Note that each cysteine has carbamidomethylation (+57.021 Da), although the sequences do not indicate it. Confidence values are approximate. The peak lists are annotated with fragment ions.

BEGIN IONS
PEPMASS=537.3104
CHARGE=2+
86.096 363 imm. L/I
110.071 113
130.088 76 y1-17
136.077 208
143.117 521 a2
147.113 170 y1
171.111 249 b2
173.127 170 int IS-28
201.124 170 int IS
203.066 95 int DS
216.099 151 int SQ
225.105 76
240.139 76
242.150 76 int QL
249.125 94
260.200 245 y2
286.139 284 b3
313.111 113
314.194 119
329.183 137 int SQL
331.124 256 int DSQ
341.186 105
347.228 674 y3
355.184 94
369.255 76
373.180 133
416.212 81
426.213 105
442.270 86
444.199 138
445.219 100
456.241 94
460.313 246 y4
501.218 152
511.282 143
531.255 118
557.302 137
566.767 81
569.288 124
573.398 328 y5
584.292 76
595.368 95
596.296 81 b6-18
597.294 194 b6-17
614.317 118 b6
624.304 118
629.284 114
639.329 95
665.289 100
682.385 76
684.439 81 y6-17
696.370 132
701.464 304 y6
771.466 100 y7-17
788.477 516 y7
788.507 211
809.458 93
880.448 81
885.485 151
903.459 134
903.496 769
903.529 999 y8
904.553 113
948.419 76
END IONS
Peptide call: GLDSQLISLK [very strong]
PTMs: none
Matched intensity: 57%
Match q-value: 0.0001
Protein match: REST corepressor 2 (RCOR2, Q8IZ40)
Residues: 286-295
Measured neutral mass: 1072.606 Da
Stretches of unproven order: G1-L2

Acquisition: Origin (species): Homo sapiens. The sample: strain: induced pluripotent stem cell line 606A1, passage 46; material: cell lysate. Proteolysis was carried out with trypsin. Source instrument: TripleTOF 5600.